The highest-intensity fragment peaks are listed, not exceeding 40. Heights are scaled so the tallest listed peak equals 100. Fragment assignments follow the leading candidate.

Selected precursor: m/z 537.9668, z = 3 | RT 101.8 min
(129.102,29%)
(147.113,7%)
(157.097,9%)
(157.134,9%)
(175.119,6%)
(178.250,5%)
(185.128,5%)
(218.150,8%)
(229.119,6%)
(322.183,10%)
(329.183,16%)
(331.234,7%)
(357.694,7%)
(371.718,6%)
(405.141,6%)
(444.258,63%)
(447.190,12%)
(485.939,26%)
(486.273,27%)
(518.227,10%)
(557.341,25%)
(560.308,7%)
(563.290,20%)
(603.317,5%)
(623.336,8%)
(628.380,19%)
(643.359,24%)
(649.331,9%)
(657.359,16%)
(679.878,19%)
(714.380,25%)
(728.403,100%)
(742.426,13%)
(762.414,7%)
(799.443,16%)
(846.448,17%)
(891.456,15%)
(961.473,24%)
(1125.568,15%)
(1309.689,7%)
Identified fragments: y1 at 147.113, y2 at 218.150, y3 at 331.234, y5 at 560.308, y6 at 657.359, y6++ at 329.183, y7 at 714.380, y7++ at 357.694, y11++ at 623.336, y12++ at 679.878, y13++ at 728.403, y13+++ at 485.939, b2 at 157.097, b7 at 799.443, a2 at 129.102, internal-LA-CO at 157.134, internal-LA at 185.128, internal-EV at 229.119, internal-PIRFE at 643.359, internal-PIRFEV at 742.426, y13+++ isotope at 486.273
Best match: GVPIRFEVGPNDLAK - secure, 99%
Modified residues: none
Monoisotopic mass: 1610.8780 Da
Mass error: +0.3 ppm
Intensity explained: 58%
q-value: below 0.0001
Protein match: proline--tRNA ligase (pars-1, Q22620)
Protein positions: 433-447
Precursor neutral mass: 1610.879 Da
Residues the ladder does not order: G1-V2, R5-E7, N11-D12

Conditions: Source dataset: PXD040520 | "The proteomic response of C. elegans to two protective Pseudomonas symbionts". Biological source: Caenorhabditis elegans. The sample: material: whole body; genotype: wild type; treatment: Escherichia coli OP50 (control); time: 12 h post L4 (young adult); medium: peptone-free medium plates. Proteolysis: trypsin. Fragmentation: HCD; instrument: Orbitrap Fusion Lumos.